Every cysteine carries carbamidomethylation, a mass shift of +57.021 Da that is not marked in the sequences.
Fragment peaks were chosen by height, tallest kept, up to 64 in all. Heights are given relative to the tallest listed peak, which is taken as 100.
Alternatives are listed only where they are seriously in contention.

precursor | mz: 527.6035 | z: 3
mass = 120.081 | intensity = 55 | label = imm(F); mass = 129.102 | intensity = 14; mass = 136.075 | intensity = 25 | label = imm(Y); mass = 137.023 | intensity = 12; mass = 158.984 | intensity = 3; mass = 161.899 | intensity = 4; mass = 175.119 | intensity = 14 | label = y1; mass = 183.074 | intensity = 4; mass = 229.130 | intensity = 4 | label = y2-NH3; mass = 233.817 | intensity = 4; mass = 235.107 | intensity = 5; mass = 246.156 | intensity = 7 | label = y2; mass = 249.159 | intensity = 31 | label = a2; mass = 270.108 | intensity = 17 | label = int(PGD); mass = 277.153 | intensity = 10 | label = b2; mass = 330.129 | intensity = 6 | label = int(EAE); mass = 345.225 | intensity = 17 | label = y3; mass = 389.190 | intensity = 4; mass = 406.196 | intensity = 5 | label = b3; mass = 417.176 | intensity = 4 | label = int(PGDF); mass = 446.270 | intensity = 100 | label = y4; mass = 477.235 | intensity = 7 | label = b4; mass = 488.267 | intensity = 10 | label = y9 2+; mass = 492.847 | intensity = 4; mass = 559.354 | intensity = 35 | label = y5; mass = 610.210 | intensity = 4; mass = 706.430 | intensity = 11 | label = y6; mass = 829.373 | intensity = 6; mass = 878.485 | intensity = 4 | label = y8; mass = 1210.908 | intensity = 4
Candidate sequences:
1. YIEAEPGDFITVAR [99%]
PTMs: none; Molecular formula: C72H109N17O23; Precursor mass error: +0.3 ppm; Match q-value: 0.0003; Observed mass: 1579.789 Da; Residues the ladder does not order: Y1-I2, G7-D8

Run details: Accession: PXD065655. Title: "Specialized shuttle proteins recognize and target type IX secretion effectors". Sample origin: Flavobacterium johnsoniae. Sample details: strain: CJ1827 (streptomycin-resistant derivative of ATCC 17061); material: cell lysate; medium: Casitone Yeast Extract (CYE); extract: anti-GFP co-immunoprecipitation after DSSO cross-linking. Proteolysis: trypsin. Source instrument: Q Exactive Plus. These are deconvoluted peaks, so an ion of higher charge, the precursor included, can appear at its 1+ m/z.